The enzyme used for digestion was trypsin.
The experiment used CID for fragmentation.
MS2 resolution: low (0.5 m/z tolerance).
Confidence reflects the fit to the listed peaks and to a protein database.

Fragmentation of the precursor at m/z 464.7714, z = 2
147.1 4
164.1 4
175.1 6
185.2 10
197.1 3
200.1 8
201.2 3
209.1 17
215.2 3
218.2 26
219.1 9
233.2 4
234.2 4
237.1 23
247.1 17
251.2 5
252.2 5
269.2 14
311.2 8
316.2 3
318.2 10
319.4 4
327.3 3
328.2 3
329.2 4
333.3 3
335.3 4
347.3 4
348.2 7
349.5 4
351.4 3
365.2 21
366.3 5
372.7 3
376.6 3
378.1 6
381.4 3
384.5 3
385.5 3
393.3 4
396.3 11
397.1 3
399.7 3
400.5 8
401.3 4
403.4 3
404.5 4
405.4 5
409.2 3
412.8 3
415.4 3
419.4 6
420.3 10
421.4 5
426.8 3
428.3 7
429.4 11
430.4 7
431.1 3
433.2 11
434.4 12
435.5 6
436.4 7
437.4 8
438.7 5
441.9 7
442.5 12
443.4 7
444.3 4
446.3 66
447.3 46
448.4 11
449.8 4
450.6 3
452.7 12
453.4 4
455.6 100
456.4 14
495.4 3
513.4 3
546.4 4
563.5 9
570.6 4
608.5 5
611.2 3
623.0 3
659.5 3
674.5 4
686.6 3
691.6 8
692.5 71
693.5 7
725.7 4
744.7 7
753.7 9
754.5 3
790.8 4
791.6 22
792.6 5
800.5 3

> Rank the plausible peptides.
HVEELK[Label:13C(6)15N(2)]R[Label:13C(6)15N(4)]
Assignment confidence: near certain

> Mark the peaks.
185.2 y1, 434.4 y3, 563.5 y4, 692.5 y5, 791.6 y6, 396.3 y6^2+, 237.1 b2, 495.4 b4, 608.5 b5, 674.5 y5-H2O, 348.2 b3-H2O, 209.1 a2, 455.6 prec-H2O^2+, 693.5 y5 iso1, 792.6 y6 iso1

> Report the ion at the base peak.
The ion at m/z 455.6 is prec-H2O^2+, corresponding to the whole peptide after loss of water.

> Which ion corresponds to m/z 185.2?
m/z 185.2 is y1: the last residue (R), charge 1+.

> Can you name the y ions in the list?
y1, y3, y4, y5 and y6.